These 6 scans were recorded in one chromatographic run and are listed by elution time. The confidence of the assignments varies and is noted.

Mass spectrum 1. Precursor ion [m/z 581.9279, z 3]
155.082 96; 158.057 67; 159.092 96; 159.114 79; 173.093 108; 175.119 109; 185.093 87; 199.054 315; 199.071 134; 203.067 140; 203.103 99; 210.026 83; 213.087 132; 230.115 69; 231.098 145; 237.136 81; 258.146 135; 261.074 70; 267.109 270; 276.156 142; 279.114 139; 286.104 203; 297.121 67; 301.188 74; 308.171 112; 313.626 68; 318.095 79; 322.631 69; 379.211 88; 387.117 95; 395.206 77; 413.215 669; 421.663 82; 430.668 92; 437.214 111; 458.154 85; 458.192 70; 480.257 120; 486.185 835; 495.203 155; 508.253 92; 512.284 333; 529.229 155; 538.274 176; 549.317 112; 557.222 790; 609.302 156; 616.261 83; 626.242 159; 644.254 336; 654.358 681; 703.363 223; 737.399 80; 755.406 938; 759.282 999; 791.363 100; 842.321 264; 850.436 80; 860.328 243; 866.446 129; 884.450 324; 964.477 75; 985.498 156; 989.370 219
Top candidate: M[Oxidation]MGPAAS[Dehydrated]DTETAAVHEK
Estimated probability: 30%
Runners-up: M[Oxidation]MGPAASD[Dehydrated]TETAAVHEK, probability 25%; something else, probability 45%
Too few site-determining ions to place the modification firmly.
Measured neutral mass: 1742.762 Da
Marked peaks under the best match: 759.282 b8 | 755.406 y7 | 486.185 b5-H2O | 557.222 b6-H2O | 654.358 y6 | 413.215 y3 | 644.254 b7 | 512.284 y4 | 884.450 y8 | 267.109 internal-HE | 842.321 b9-H2O | 860.328 b9 | 989.370 b10 | 286.104 internal-S[Dehydrated]DT | 626.242 b7-H2O | 985.498 y9 | 231.098 internal-TE | 276.156 y2 | 258.146 y2-H2O | 213.087 internal-TE-H2O | 866.446 y8-H2O | 308.171 internal-AVH | 437.214 internal-AVHE | 173.093 internal-TA | 203.103 internal-TE-CO | 155.082 internal-GP | 379.211 internal-AAVH | 616.261 a7 | 237.136 internal-VH | 737.399 y7-H2O | 318.095 b3-H2O | 395.206 y3-H2O | 261.074 b2-H2O

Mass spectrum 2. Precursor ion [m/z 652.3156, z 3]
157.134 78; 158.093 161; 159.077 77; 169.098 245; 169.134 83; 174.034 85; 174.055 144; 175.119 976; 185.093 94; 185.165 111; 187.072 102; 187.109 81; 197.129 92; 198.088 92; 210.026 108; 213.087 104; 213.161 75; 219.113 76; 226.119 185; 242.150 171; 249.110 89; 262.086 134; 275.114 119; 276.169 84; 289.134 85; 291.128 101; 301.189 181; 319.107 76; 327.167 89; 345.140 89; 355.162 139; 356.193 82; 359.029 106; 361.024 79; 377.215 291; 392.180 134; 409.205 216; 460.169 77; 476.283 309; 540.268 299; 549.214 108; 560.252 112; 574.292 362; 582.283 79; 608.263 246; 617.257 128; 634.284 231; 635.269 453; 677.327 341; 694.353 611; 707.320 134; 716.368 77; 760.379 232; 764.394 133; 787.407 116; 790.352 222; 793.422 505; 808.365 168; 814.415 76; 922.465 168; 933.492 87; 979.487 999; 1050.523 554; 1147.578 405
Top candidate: LQNM[Oxidation]GFTPAGEVW[Dioxidation]VTTR
Estimated probability: 90%
Runners-up: none in contention
Precursor error: -0.3 ppm; Backbone bonds with an ion: 14 of 16; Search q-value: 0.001; From protein: Photosystem II stability/assembly factor (CHLRE_06g273700v5, A0A2K3DNI1); Measured neutral mass: 1953.925 Da; Order not shown by the fragments: L1-Q2, M4-G5
Marked peaks: 979.487 y8 | 175.119 y1 | 694.353 y5 | 1050.523 y9 | 793.422 y6 | 1147.578 y10 | 574.292 y10^2+ | 677.327 y5-NH3 | 476.283 y4 | 377.215 y3 | 169.098 internal-PA | 790.352 b7-H2O | 226.119 internal-PAG | 242.150 b2 | 808.365 b7 | 922.465 y7 | 158.093 y1-NH3 | 355.162 internal-PAGE | 262.086 internal-NM[Oxidation] | 707.320 b6 | 560.252 b5 | 187.072 internal-GE | 327.167 internal-TPAG | 276.169 y2 | 356.193 b3 | 159.077 internal-GE-CO | 319.107 internal-NM[Oxidation]G

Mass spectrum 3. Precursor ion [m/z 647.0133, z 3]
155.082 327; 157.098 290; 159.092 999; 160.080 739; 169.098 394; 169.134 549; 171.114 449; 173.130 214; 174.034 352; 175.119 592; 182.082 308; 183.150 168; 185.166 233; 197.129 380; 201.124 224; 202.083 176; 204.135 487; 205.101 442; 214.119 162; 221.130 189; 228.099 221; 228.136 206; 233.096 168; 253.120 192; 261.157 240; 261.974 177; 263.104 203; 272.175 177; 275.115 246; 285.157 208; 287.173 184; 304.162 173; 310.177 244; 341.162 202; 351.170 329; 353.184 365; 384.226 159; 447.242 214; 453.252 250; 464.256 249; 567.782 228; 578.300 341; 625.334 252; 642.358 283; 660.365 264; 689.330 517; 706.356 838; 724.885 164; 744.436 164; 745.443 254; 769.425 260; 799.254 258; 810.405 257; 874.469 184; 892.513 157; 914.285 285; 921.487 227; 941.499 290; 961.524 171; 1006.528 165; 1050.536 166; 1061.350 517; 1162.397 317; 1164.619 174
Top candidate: VGLNSIE[Dehydrated]DPVVKQNLM[Oxidation]GK
Estimated probability: 45%
Runners-up: VGLNSIED[Dehydrated]PVVKQNLM[Oxidation]GK, probability 25%; VGLNS[Dehydrated]IEDPVVKQNLM[Oxidation]GK, probability 15%; something else, probability 15%
Too few site-determining ions to place the modification firmly.
From protein: Photosystem II protein PSBR, chloroplastic (PSBR, A0A2K3DMP5); Measured neutral mass: 1938.018 Da
Marked peaks under the best match: 706.356 y6 | 689.330 y6-NH3 | 204.135 y2 | 578.300 y5 | 351.170 y3 | 157.098 b2 | 642.358 y6-CH4SO | 810.405 b8 | 453.252 b5-H2O | 464.256 y4 | 285.157 internal-GLN | 287.173 y3-CH4SO | 1006.528 b10 | 384.226 b4

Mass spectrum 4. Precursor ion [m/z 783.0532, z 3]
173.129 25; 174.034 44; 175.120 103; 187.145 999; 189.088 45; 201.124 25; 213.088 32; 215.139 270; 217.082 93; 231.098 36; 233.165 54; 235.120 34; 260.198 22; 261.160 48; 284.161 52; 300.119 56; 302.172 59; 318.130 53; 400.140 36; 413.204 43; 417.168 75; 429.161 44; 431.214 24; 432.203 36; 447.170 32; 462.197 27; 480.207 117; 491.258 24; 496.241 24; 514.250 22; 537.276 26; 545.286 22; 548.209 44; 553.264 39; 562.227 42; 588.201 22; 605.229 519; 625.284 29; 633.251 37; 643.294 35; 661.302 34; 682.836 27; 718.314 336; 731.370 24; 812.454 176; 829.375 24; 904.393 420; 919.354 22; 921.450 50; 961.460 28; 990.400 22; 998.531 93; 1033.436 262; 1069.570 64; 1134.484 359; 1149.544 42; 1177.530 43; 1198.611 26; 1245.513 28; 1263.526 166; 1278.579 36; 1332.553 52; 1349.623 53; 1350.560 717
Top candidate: LFVPHPDDPMEAWKSPE[Dehydrated]ELK
Estimated probability: 15%
Runners-up: LFVPHPDDPMEAWKSPEE[Dehydrated]LK, probability 15%; LFVPHPDDPMEAWKS[Dehydrated]PEELK, probability 5%; something else, probability 65%
Too few site-determining ions to place the modification firmly.
Measured neutral mass: 2346.138 Da
Marked peaks under the best match: 812.454 y7 | 998.531 y8 | 1069.570 y9 | 233.165 a2 | 1349.623 b12 | 921.450 b8 | 261.160 b2 | 1149.544 b10 | 1278.579 b11 | 1198.611 y10 | 491.258 y8-NH3^2+ | 260.198 y2

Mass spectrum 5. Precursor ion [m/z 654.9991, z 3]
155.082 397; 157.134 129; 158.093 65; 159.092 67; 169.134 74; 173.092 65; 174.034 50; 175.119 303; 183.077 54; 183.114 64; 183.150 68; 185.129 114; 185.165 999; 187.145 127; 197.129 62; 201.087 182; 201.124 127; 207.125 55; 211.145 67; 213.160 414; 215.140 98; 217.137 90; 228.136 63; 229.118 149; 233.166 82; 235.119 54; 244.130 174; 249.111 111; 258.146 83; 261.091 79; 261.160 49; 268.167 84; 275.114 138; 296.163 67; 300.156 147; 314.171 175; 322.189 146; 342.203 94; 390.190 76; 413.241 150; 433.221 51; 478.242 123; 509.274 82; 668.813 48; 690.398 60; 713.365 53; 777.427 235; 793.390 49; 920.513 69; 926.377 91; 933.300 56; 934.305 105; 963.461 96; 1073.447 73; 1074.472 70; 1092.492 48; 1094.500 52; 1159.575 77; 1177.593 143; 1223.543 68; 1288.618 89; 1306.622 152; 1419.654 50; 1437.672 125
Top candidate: IVEALMEKETLTGDE[Dehydrated]FR
Estimated probability: 55%
Runners-up: IVEALMEKE[Dehydrated]TLTGDEFR, probability 15%; IVEALMEKETLTGD[Dehydrated]EFR, probability 10%; something else, probability 20%
Too few site-determining ions to place the modification firmly.
Measured neutral mass: 1961.975 Da
Marked peaks under the best match: 185.165 a2 | 213.160 b2 | 175.119 y1 | 314.171 internal-EAL | 1306.622 y11 | 413.241 b4 | 300.156 internal-VEA | 322.189 y2 | 1177.593 y10 | 1437.672 y12 | 342.203 b3 | 1288.618 y11-H2O | 1159.575 y10-H2O | 296.163 internal-EAL-H2O | 158.093 y1-NH3 | 433.221 y3 | 1419.654 y12-H2O

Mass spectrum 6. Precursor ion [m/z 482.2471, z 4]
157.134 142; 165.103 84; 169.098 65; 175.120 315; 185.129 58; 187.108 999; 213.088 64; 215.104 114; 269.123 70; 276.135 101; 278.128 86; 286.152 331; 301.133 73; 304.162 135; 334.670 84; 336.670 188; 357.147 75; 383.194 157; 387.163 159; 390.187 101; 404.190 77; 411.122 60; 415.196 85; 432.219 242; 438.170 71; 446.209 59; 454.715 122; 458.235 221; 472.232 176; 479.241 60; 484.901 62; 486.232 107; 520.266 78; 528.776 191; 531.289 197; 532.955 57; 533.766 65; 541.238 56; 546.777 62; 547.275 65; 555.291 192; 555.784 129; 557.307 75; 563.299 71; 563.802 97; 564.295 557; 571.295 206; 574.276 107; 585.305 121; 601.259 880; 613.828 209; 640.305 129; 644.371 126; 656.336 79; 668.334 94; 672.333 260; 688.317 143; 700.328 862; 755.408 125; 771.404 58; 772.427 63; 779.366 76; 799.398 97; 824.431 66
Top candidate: unknown
Measured neutral mass: 1924.959 Da

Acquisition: Organism of origin: Chlamydomonas reinhardtii. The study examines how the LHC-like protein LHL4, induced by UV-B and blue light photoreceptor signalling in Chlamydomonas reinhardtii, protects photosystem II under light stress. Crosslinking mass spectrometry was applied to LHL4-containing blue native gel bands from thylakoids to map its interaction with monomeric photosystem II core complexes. Protein digestion was performed with trypsin. The spectra were recorded on Orbitrap Exploris 480.